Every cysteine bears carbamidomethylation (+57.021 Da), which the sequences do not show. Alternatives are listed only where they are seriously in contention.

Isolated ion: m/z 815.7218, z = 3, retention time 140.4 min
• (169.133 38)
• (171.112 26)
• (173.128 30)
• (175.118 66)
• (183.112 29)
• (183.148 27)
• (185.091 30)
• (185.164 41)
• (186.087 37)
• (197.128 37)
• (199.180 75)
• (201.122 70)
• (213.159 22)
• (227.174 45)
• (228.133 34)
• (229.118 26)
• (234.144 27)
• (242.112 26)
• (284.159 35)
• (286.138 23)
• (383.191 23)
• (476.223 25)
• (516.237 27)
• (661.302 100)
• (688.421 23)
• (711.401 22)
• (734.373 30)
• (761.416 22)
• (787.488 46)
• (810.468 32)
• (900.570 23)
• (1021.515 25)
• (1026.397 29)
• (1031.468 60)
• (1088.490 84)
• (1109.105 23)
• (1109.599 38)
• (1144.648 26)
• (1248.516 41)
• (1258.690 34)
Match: ILGDVGGVVMANACGPCIGQWDR 90%
Precursor error: +1.5 ppm
Matched intensity: 41%
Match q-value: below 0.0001
Species: Sparus aurata
Explained peaks: y1 +R at 175.118, y3 +WD at 476.223, y5 +GQ at 661.302, y8 +PCI at 1031.468, y8^2 at 516.237, y9 +G at 1088.490, y10 +C at 1248.516, b2 +IL at 227.174, b8 at 711.401, b9 +V at 810.468, a2 at 199.180, internal-LGD at 286.138

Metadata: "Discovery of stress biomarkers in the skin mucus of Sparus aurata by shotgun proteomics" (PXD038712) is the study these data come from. The origin of the sample is Sparus aurata. Conditions of this sample: material: skin mucus; treatment: hypoxia. The peptides come from proteins digested with trypsin. Instrument = Q Exactive.